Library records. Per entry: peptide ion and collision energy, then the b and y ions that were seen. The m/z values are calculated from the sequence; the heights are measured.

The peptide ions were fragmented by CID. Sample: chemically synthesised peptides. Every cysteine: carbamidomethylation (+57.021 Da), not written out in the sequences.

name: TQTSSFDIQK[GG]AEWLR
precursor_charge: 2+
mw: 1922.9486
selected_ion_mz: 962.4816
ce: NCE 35
#m/e abundance label
288.2030 6 y2
331.1612 5 b3
418.1932 2 b4
474.2823 56 y3
505.2253 2 b5
579.3250 2 y8++
603.3250 64 y4
636.8384 2 y9++
652.2937 5 b6
661.3228 1 b11++
674.3621 92 y5
710.3726 7 y10++
725.8441 1 b12++
753.8886 10 y11++
767.3206 14 b7
797.4046 17 y12++
818.8837 2 b13++
847.9285 83 y13++
875.4258 1 b14++
880.4047 14 b8
911.9578 4 y14++
916.4999 72 y6
1008.4633 8 b9
1044.5585 100 y7
1157.6426 60 y8
1250.6012 29 b10
1272.6696 75 y9
1321.6383 22 b11
1419.7379 39 y10
1450.6809 27 b12
1506.7699 32 y11
1593.8020 27 y12
1636.7601 12 b13
1694.8496 23 y13
1749.8442 18 b14

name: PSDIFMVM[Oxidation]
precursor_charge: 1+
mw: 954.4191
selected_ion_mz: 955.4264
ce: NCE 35
#m/e abundance label
300.1190 8 b3
396.1621 5 y3
413.2031 11 b4
543.2305 18 y4
560.2715 33 b5
656.3146 4 y5
691.3120 66 b6
771.3416 2 y6
790.3804 100 b7

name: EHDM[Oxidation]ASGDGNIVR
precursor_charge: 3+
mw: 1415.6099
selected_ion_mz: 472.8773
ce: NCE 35
#m/e abundance label
175.1190 27 y1
274.1874 93 y2
279.6715 13 y5++
300.6078 7 b5++
337.1850 20 y6++
344.1238 100 b6++
365.6957 27 y7++
372.6345 20 b7++
387.2714 60 y3
409.2118 33 y8++
430.1480 80 b8++
458.6587 20 b9++
501.3144 33 y4
515.6802 40 b10++
558.3358 73 y5
572.2222 60 b11++
600.2083 27 b5
621.7564 40 b12++
673.3628 27 y6
687.2403 27 b6
730.3842 60 y7
744.2617 13 b7
859.2887 7 b8

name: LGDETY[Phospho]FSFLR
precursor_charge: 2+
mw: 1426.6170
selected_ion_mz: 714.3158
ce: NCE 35
#m/e abundance label
286.1397 14 b3
288.2030 18 y2
415.1823 15 b4
435.2714 31 y3
456.7044 2 y6++
507.2282 10 y7++
516.2300 8 b5
522.3035 42 y4
571.7495 3 y8++
629.2630 25 y9++
657.7737 14 y10++
669.3719 100 y5
759.2597 17 b6
906.3281 9 b7
912.4016 81 y6
993.3601 8 b8
1013.4492 89 y7
1140.4286 7 b9
1142.4918 5 y8
1253.5126 11 b10
1257.5188 8 y9
1314.5402 8 y10

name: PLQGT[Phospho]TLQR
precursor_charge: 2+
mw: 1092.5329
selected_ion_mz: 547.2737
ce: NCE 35
#m/e abundance label
175.1190 2 y1
211.1441 6 b2
303.1775 4 y2
339.2027 7 b3
396.2242 1 b4
416.2616 3 y3
442.2053 3 y7++
498.7473 100 y8++
517.3093 10 y4
755.3447 7 y6
883.4033 1 y7
996.4874 1 y8

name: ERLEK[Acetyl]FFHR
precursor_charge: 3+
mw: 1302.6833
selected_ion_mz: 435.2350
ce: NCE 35
#m/e abundance label
156.5926 4 y2++
175.1190 18 y1
230.1268 18 y3++
286.1510 4 b2
303.6610 16 y4++
312.1779 59 y2
349.6952 26 b5++
388.7137 38 y5++
399.2350 6 b3
423.2294 31 b6++
453.2350 6 y6++
459.2463 100 y3
496.7636 3 b7++
509.7771 13 y7++
528.2776 23 b4
565.2931 17 b8++
587.8276 2 y8++
606.3147 62 y4
698.3832 42 b5
776.4202 3 y5
845.4516 19 b6
992.5200 2 b7

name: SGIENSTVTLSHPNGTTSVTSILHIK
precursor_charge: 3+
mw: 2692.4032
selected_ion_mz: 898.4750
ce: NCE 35
#m/e abundance label
258.1448 2 b3
387.1874 2 b4
397.2558 6 y3
501.2303 4 b5
510.3398 8 y4
588.2624 9 b6
623.4239 4 y5
628.8641 2 y12++
662.3306 3 b13++
685.8856 6 y13++
689.3101 2 b7
710.4559 7 y6
719.3521 1 b14++
734.4119 31 y14++
747.8628 5 b15++
788.3785 7 b8
798.3867 4 b16++
802.9414 20 y15++
811.5036 26 y7
846.4574 53 y16++
889.4261 31 b9
910.5720 8 y8
941.9607 5 b19++
953.5233 100 y18++
992.4846 4 b20++
997.6041 11 y9
1003.0575 68 y19++
1036.0005 5 b21++
1053.5813 69 y20++
1089.5422 8 b11
1092.5426 3 b22++
1097.0973 57 y21++
1098.6517 19 y10
1149.0846 3 b23++
1154.1188 73 y22++
1218.6401 87 y23++
1226.6012 9 b12
1256.7208 5 y12
1274.1561 4 b25++
1275.1821 6 y24++
1467.8165 6 y14
1595.7660 2 b16

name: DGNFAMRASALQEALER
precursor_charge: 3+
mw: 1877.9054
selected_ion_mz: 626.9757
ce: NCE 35
#m/e abundance label
244.6450 2 y4++
287.0986 11 b3
304.1616 20 y2
309.1663 2 y5++
373.1956 13 y6++
396.6765 2 b7++
417.2456 40 y3
429.7376 23 y7++
432.1951 5 b8++
434.1670 13 b4
465.2562 7 y8++
475.7111 12 b9++
488.2827 70 y4
505.2041 11 b5
508.7722 6 y9++
511.2296 30 b10++
544.2908 5 y10++
567.7717 43 b11++
617.3253 61 y5
631.8010 17 b12++
636.2446 5 b6
687.8616 50 y12++
696.3223 73 b13++
723.3801 79 y13++
731.8408 63 b14++
745.3839 100 y6
788.3828 55 b15++
792.3458 10 b7
796.9143 62 y14++
852.9041 35 b16++
853.9358 16 y15++
858.4680 23 y7
863.3829 8 b8
882.4465 4 y16++
929.5051 13 y8
950.4149 10 b9
1016.5371 3 y9
1021.4520 27 b10
1087.5742 2 y10
1134.5360 11 b11
1262.5946 1 b12

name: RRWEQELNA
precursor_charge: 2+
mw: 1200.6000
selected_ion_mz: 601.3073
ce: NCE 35
#m/e abundance label
204.0979 1 y2
313.2095 3 b2
314.6693 5 b4++
378.6986 5 b5++
443.2199 40 b6++
499.2888 4 b3
499.7620 16 b7++
556.7834 100 b8++
574.2831 3 y5
628.3314 5 b4

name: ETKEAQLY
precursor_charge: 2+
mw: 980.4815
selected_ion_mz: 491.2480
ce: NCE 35
#m/e abundance label
182.0812 100 y1
231.0975 2 b2
295.1652 59 y2
400.7111 16 b7++
423.2238 13 y3
559.2722 3 b5
623.3035 5 y5
687.3308 13 b6
751.3985 8 y6
800.4149 27 b7

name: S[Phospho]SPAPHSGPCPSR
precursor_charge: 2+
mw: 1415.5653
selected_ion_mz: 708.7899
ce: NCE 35
#m/e abundance label
262.1510 2 y2
359.2037 14 y3
423.1275 5 b4
449.6764 7 b9++
497.7298 51 y9++
529.6917 2 b10++
533.2484 9 y10++
581.7747 100 y11++
616.2872 16 y5
621.7341 6 b12++
625.2908 58 y12++
657.2392 7 b6
673.3086 17 y6
744.2712 2 b7
760.3406 20 y7
801.2927 3 b8
897.3995 6 y8
898.3455 3 b9
994.4523 35 y9
1058.3761 3 b10
1065.4894 32 y10
1162.5422 2 y11

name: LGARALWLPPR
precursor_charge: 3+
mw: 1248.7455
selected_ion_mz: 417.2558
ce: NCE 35
#m/e abundance label
175.1190 2 y1
185.1159 14 y3++
242.1499 9 b3
272.1717 6 y2
291.6897 3 b6++
334.6976 8 y5++
369.2245 100 y3
384.7294 33 b7++
398.2510 2 b4
441.2714 79 b8++
469.2881 2 b5
482.3085 15 y4
540.3273 8 y9++
568.8380 15 y10++
582.3722 8 b6
668.3879 4 y5
768.4515 22 b7
881.5356 5 b8

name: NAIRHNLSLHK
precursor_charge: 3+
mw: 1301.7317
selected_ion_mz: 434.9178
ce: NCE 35
#m/e abundance label
147.1128 6 y1
186.0873 22 b2
296.6693 12 b5++
299.1714 9 b3
353.6908 50 b6++
356.2110 12 y6++
397.2558 12 y3
410.2328 56 b7++
453.7488 9 b8++
455.2725 3 b4
484.2878 31 y4
502.7910 22 y8++
510.2909 6 b9++
559.3331 97 y9++
578.8203 100 b10++
592.3314 25 b5
594.8516 25 y10++
597.3719 9 y5
711.4148 6 y6
1019.5745 6 b9